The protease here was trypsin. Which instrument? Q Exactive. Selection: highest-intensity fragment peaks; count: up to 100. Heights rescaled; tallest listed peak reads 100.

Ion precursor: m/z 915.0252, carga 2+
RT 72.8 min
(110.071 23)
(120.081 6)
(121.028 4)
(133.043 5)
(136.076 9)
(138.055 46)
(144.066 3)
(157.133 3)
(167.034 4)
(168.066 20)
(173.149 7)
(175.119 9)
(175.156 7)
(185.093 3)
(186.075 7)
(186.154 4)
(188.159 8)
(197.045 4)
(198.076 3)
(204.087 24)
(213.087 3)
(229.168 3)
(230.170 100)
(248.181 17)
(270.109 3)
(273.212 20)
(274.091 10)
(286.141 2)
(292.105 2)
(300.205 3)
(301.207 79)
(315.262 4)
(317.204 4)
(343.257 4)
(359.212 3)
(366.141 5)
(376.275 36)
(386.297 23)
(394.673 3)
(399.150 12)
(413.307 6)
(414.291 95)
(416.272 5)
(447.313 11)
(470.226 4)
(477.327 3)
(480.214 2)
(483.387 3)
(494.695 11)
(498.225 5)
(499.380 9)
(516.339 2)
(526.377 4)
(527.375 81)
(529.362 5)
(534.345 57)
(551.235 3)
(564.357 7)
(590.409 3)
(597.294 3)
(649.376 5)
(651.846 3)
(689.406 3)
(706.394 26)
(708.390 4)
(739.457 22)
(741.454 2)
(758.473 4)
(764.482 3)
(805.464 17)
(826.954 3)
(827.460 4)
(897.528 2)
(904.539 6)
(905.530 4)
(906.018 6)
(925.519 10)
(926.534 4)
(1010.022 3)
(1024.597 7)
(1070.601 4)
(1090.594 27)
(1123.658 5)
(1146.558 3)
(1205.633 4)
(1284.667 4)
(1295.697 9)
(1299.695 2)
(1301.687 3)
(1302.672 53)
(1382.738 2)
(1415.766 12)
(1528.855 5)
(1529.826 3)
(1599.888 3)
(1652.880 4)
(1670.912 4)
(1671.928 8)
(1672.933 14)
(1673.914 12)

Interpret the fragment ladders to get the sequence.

Charge 2+ and m/z 915.0252 put the neutral mass of the precursor at 1828.036 Da.

y fragments, read from the C-terminus, starting with one water and one proton (19.018):
y1 376.275: +357.257 = K(+229.16)
y2 447.313: +71.038 = A
y3 534.345: +87.032 = S
y4 649.376: +115.031 = D
y5 706.394: +57.018 = G
y6 805.464: +99.070 = V
y7 904.539: +99.075 = V
y9 1090.594: +186.055 = a gap that could be A + D, or E + G
y10 1205.633: +115.039 = D
y11 1302.672: +97.039 = P
y12 1415.766: +113.094 = L/I
y13 1528.855: +113.089 = L/I
Final y -> MH+: 300.19 = A with the terminal +229.16

b ladder from the N-terminus, baseline proton = 1.007:
b1 301.207: +300.200 = A with the terminal +229.16
b2 414.291: +113.084 = L/I
b3 527.375: +113.084 = L/I
b5 739.457: +212.082 = a gap that could be D + P
b? 925.519: +186.062 = a gap that could be W, or A + D, or E + G
b? 1024.597: +99.078 = V
b? 1123.658: +99.061 = V
b? 1295.697: +172.039 = a gap that could be D + G
b? 1382.738: +87.041 = S
From: last b ion; to: whole peptide (MH+ - H2O); difference: 428.29 = a gap that could be A + K(+229.16)

From these steps alone: [TMT6plex]-ALLPD<186.062>VVGDSAK[TMT6plex]. L is written for L/I.

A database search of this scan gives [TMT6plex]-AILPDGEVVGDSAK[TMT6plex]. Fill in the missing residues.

186.062 Da is GE, whose residues add up to 186.064.
Peptide mass: 1828.035 Da (calculated).

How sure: firm, 99%
Annotated peaks: 376.275 [y1], 447.313 [y2], 534.345 [y3], 649.376 [y4], 706.394 [y5], 805.464 [y6], 904.539 [y7], 1090.594 [y9], 1205.633 [y10], 1302.672 [y11], 651.846 [y11++], 1415.766 [y12], 708.390 [y12++], 1528.855 [y13], 301.207 [b1], 414.291 [b2], 527.375 [b3], 739.457 [b5], 925.519 [b7], 1024.597 [b8], 1123.658 [b9], 1295.697 [b11], 1382.738 [b12], 516.339 [y3-H2O], 1284.667 [y11-H2O], 273.212 [a1], 386.297 [a2], 499.380 [a3], 897.528 [a7], 906.018 [p-H2O++], 185.093 [internal PD-CO], 213.087 [internal PD], 270.109 [internal PDG], 286.141 [internal GEV], 399.150 [internal PDGE], 230.170 [tag ion]